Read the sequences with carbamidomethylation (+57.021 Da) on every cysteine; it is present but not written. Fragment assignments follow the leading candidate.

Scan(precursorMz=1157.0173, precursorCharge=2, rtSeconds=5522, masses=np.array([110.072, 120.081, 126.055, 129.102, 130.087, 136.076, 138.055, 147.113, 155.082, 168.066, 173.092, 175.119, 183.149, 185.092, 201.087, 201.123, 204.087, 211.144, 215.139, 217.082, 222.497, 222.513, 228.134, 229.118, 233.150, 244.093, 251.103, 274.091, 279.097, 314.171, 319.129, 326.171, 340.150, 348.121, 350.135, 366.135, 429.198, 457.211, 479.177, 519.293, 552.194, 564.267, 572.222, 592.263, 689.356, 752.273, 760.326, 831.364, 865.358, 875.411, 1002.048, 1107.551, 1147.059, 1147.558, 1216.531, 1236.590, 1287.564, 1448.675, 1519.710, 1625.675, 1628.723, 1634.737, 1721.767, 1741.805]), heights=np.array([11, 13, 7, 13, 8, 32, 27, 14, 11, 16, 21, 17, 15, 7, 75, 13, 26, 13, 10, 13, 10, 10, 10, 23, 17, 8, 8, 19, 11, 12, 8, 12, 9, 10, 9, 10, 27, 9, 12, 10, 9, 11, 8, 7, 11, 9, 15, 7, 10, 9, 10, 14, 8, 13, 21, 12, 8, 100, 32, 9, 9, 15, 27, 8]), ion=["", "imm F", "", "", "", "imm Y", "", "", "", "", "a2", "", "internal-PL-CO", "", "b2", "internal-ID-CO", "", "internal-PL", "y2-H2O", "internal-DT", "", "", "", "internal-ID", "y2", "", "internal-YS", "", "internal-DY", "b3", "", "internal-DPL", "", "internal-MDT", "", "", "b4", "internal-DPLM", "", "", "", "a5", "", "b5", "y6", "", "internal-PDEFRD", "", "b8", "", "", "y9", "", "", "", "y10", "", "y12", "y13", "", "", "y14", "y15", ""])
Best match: AEIDYSDAPDEFRDPLMDTL (99%)
Mods: none
Precursor mass error: +2.0 ppm
Order not fixed by the main ion series: A1-E2, P9-D10, F12-D14, P15-D18, T19-L20

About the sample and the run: The sample was taken from Homo sapiens. Fragmentation was carried out by HCD.